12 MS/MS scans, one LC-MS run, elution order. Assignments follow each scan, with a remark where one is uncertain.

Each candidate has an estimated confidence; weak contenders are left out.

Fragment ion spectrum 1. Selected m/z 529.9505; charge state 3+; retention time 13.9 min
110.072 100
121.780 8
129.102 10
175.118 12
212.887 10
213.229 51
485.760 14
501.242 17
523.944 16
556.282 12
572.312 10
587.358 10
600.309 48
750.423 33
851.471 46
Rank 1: ERNTVHTYK[Carbamidomethyl]NLR
How sure: 70%
Matched peaks: immonium H = 110.07; b5 = 600.31; y6 = 851.47; y5 = 750.42; b4 = 501.24; p-H2O^3 = 523.94; y7-H2O^2 = 485.76; y1 = 175.12; a5 = 572.31; y4 = 587.36

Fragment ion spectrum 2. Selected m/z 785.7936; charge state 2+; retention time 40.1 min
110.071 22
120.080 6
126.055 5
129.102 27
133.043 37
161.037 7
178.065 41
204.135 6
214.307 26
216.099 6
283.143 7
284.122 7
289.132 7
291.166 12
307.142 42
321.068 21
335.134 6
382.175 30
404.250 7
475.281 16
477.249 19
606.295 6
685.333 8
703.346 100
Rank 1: C[Carbamidomethyl]C[Carbamidomethyl]DGDC[Carbamidomethyl]VPEGLC[Carbamidomethyl]K at M+1
How sure: 90%
Matched peaks: y6 = 703.35; y2 = 307.14; a1 = 133.04; y1-H2O = 129.10; b2 = 321.07; y4 = 477.25; y6-H2O = 685.33; y2-H2O = 289.13; internal PEG = 284.12; y5 = 606.30

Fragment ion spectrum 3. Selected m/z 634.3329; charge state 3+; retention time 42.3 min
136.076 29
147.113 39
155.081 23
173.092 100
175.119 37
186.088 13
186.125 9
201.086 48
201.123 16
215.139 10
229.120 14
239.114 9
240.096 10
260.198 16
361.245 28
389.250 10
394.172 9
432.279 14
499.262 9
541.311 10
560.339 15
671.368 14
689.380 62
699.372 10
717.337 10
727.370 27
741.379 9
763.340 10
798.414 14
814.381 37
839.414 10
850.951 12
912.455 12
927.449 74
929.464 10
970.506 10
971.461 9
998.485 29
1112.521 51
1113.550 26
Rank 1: AEAARIEGEANVEQATLK at M+1
How sure: 99%
Matched peaks: a2 = 173.09; b9 = 927.45; y6 = 689.38; b11 = 1112.52; b2 = 201.09; y1 = 147.11; b10 = 998.49; y3 = 361.25; internal VE-CO = 201.12; y2 = 260.20; y5 = 560.34; internal VE = 229.12; b8 = 798.41; y6-H2O = 671.37; y4 = 432.28; internal AN = 186.09; internal TL = 215.14; b7 = 741.38; b5 = 499.26

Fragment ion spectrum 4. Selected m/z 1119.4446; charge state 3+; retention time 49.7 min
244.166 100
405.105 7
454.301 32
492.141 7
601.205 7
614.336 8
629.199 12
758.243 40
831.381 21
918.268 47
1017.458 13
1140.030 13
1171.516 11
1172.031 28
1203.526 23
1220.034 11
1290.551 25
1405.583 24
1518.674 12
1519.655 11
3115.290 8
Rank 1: C[Carbamidomethyl]DESHEC[Carbamidomethyl]PTGNTC[Carbamidomethyl]C[Carbamidomethyl]KLDSGEWGC[Carbamidomethyl]C[Carbamidomethyl]PLPK at M+2
How sure: 95%
Matched peaks: y2 = 244.17; b7 = 918.27; b6 = 758.24; y4 = 454.30; y11 = 1290.55; y12 = 1405.58; y10 = 1203.53; y7 = 831.38; y8 = 1017.46; y13 = 1518.67; b5 = 629.20; y5 = 614.34; b3 = 405.11; a5 = 601.21; b4 = 492.14

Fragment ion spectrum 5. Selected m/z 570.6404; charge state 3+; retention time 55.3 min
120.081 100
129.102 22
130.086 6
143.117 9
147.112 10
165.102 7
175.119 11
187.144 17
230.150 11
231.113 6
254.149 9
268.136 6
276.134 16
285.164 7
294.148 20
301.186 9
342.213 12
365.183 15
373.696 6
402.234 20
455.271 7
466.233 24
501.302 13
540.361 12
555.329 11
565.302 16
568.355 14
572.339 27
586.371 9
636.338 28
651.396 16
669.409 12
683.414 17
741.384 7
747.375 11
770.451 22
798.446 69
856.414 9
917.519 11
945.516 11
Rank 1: QRLGLTEFQAVTAM[Oxidation]K at M+1
How sure: 98%
Matched peaks: immonium F = 120.08; b7 = 798.45; y6 = 636.34; y6-CH4SO = 572.34; y4 = 466.23; a7 = 770.45; y1-H2O = 129.10; y4-CH4SO = 402.23; y2 = 294.15; y5 = 565.30; internal FQ = 276.13; b6-H2O = 651.40; y3 = 365.18; b5 = 568.36; y5-CH4SO = 501.30; b6 = 669.41; a5 = 540.36; y2-CH4SO = 230.15; b8 = 945.52; y7-NH3 = 747.38; a8 = 917.52; y1 = 147.11; y3-CH4SO = 301.19; b4 = 455.27; b2 = 285.16; y1-NH3 = 130.09; b2-NH3 = 268.14; y7-H2O^2 = 373.70

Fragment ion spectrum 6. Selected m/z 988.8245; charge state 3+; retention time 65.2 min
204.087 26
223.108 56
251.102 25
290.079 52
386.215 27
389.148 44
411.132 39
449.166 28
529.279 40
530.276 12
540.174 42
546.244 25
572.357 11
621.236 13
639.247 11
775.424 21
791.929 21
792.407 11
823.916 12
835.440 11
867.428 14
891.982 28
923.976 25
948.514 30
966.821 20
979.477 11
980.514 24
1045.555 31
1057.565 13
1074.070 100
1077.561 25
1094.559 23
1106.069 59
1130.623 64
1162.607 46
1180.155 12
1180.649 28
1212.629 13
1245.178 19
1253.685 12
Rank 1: SYC[Carbamidomethyl]EVLGGHLFSPVSQSMAAAAEGALRR
How sure: 60%
Matched peaks: a2 = 223.11; b4 = 540.17; b3 = 411.13; b2 = 251.10; b5-H2O = 621.24; b5 = 639.25; y5 = 572.36

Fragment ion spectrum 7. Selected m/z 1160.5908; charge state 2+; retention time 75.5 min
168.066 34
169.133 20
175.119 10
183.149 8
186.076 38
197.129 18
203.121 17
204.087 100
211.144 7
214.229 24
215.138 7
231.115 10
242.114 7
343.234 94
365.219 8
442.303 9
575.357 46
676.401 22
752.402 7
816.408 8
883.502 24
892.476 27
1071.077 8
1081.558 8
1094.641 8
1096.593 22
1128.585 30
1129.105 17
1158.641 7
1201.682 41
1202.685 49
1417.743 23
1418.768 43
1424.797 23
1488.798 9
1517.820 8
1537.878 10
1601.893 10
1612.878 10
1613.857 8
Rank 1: VMAENSNGVSEPLVTDTPIFAK at M+1
How sure: 75%
Lower-ranked matches: VMAENSN[Deamidated]GVSEPLVTDTPIFAK, 10%
A deamidated peptide is hard to tell from a heavier isotope of the unmodified one.
Matched peaks (top candidate): y11 iso1 = 1202.69; y5 = 575.36; y11 = 1201.68; y8 = 892.48; y13 = 1417.74; y6 = 676.40; a2 = 203.12; b2 = 231.12; y3 = 365.22

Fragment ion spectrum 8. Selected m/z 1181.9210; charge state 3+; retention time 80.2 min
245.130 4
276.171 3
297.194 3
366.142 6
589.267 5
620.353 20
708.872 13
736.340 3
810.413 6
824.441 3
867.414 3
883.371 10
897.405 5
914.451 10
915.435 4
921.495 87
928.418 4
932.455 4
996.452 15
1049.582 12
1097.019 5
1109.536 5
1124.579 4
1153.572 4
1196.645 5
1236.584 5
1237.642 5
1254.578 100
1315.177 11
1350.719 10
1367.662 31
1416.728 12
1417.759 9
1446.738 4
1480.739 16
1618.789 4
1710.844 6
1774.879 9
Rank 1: KEGPGLSMNPLLLTLEDDSDGYFKPGFPYKGR at M+2
How sure: 90%
Matched peaks: y8 = 921.50; y5 = 620.35; y26^2 = 1480.74; y12^2 = 708.87; y12 = 1416.73; y9 = 1049.58; b9 = 914.45; b13 = 1350.72; b12 = 1237.64; b9-NH3 = 897.41; y10 = 1196.65; y14 = 1618.79; b11 = 1124.58; internal FP = 245.13; internal FK = 276.17; y15^2 = 867.41; y7 = 824.44

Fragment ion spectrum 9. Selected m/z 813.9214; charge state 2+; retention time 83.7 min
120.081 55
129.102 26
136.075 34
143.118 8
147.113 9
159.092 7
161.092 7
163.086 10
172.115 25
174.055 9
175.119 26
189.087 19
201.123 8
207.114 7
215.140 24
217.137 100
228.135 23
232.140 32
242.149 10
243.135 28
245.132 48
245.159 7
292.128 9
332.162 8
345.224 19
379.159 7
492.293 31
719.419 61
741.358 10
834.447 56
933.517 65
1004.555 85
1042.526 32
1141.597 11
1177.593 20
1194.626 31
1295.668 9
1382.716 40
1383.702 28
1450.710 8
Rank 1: MLSTW[Trp->Kynurenin]AVDNLFIGR
How sure: 90%
Matched peaks: a2 = 217.14; y9 = 1004.56; y8 = 933.52; y6 = 719.42; y7 = 834.45; immonium F = 120.08; b2 = 245.13; y12 = 1382.72; y2 = 232.14; y4 = 492.29; y10 = 1194.63; y1 = 175.12; internal NL = 228.14; y10-NH3 = 1177.59; internal ST = 189.09; y3 = 345.22; internal TW[Trp->Kynurenin] = 292.13; y11 = 1295.67; internal LS = 201.12; b3 = 332.16; internal STW[Trp->Kynurenin] = 379.16; immonium W = 159.09; internal ST-CO = 161.09

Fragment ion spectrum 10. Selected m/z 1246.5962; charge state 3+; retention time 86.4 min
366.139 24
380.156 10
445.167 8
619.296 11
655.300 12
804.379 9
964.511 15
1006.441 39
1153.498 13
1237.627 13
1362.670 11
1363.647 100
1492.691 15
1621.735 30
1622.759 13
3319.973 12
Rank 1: C[Carbamidomethyl]FHPLPIVSADVYTEVTWEEPLFSDNSGEELR at M+1
How sure: 65%
Lower-ranked matches: C[Carbamidomethyl]FHPLPLVSADVYTEVTWEEPLFSDN[Deamidated]SGQELR at M+1, 20%; C[Carbamidomethyl]FHPLPLVSADVYTEVTWEEPLFSDNSGQ[Deamidated]ELR at M+1, 5%
Matched peaks (top candidate): y12 = 1363.65; y9 = 1006.44; y14 = 1621.74; b8 = 964.51; y13 = 1492.69; b11 = 1237.63; y10 = 1153.50; b5 = 655.30; b11^2 = 619.30; y7 = 804.38; b3 = 445.17

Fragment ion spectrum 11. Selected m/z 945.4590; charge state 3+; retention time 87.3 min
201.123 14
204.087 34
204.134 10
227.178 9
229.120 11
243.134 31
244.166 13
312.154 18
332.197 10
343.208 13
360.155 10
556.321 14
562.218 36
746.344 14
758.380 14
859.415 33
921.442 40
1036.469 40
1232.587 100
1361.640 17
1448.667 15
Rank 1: TAPFDSDIALLELSEPVDYSDNVRPA
How sure: 90%
Matched peaks: y11 = 1232.59; y8 = 921.44; y9 = 1036.47; internal PFDSD = 562.22; internal LE = 243.13; internal PVD = 312.15; y12 = 1361.64; y13 = 1448.67; internal LS = 201.12; y7 = 758.38; y5 = 556.32; y3 = 343.21; internal DI = 229.12; internal PFD = 360.16

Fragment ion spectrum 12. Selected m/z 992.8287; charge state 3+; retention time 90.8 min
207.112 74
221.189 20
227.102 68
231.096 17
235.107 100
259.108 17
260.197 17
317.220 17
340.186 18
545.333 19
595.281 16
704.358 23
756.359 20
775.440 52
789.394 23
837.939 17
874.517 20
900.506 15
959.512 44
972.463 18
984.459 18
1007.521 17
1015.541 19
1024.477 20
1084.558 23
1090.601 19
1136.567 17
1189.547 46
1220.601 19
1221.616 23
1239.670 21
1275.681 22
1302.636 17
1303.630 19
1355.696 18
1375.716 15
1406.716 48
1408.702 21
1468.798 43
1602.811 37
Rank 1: EGFRLADGLDDLPEILHVLDSFSSSNK at M+2
How sure: 90%
Matched peaks: b11 = 1189.55; b9 = 959.51; b7 = 789.39; y20-H2O^2 = 1084.56; y7 = 756.36; y11 = 1220.60; b12 iso1 = 1303.63; internal LPE = 340.19; y9 = 984.46; b12 = 1302.64; b11^2 = 595.28

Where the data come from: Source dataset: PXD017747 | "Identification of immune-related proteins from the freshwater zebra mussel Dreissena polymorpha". The sample is from Dreissena polymorpha. enzyme=trypsin. Spectra were acquired on Q Exactive HF.